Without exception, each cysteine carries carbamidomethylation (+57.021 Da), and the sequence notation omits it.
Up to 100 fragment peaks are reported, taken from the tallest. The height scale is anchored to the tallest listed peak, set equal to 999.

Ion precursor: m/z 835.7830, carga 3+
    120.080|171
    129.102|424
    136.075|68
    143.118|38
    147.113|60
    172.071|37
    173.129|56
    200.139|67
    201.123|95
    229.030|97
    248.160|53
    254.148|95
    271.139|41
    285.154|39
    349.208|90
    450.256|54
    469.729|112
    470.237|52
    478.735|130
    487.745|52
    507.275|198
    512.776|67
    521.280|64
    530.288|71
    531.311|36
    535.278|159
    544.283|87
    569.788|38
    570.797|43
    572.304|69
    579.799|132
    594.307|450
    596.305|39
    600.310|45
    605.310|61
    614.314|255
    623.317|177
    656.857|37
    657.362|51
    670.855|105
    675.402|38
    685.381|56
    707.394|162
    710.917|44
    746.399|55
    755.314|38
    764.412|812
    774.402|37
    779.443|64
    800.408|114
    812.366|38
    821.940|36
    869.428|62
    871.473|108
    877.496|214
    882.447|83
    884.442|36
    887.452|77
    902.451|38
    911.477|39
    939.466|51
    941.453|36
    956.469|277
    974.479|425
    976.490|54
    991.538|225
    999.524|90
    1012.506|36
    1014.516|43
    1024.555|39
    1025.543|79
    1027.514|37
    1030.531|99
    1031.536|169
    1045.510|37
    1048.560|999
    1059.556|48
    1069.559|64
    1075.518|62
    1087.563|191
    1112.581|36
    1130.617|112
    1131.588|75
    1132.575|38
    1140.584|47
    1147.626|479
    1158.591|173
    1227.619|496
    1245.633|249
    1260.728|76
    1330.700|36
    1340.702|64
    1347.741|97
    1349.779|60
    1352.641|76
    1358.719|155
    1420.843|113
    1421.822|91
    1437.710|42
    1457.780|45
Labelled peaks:
* 129.10 = y1-18
* 147.11 = y1
* 172.07 = internal GN
* 173.13 = internal SL-28
* 200.14 = b2
* 201.12 = internal SL
* 248.16 = y2
* 271.14 = internal VGN
* 285.15 = internal GNL
* 349.21 = y3
* 450.26 = y4
* 478.74 = b10-18^2+
* 487.75 = b10^2+
* 507.28 = y5
* 535.28 = b11-18^2+
* 544.28 = b11^2+
* 570.80 = b12-18^2+
* 572.30 = b6
* 579.80 = b12^2+
* 594.31 = y6
* 614.31 = b13-18^2+
* 623.32 = b13^2+
* 670.86 = b14-18^2+
* 685.38 = b7
* 707.39 = y7
* 746.40 = y8-18
* 764.41 = y8
* 800.41 = b8
* 869.43 = b9-18
* 871.47 = b18^2+
* 877.50 = y9
* 887.45 = b9
* 956.47 = b10-18
* 974.48 = b10
* 991.54 = y10
* 1031.54 = y11-17
* 1048.56 = y11
* 1059.56 = y22-18^2+
* 1069.56 = b11-18
* 1087.56 = b11
* 1130.62 = y12-17
* 1140.58 = b12-18
* 1147.63 = y12
* 1158.59 = b12
* 1227.62 = b13-18
* 1245.63 = b13
* 1260.73 = y13
* 1330.70 = y14-17
* 1340.70 = b14-18
* 1347.74 = y14
* 1358.72 = b14
* 1457.78 = b15
Sequence: KALGSDLDSSLASLVGNLGISGTTTK
Certainty: 0.99
Modified residues: none | Share of listed intensity explained: 76% | Cleavages seen: 21 of 25 | Organism: Homo sapiens | Order not fixed by the main ion series: K1-A2, L3-D6

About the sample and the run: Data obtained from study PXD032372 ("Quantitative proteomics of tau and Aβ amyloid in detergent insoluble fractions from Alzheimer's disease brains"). Derived from Homo sapiens. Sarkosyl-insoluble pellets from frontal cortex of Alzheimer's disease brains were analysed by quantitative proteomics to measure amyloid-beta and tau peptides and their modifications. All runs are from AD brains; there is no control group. Sample conditions: material: frontal cortex; clinical group: Alzheimer's disease. Proteins were proteolysed with Lys-N. The mass spectrometer used was Orbitrap Eclipse, with HCD as the fragmentation method.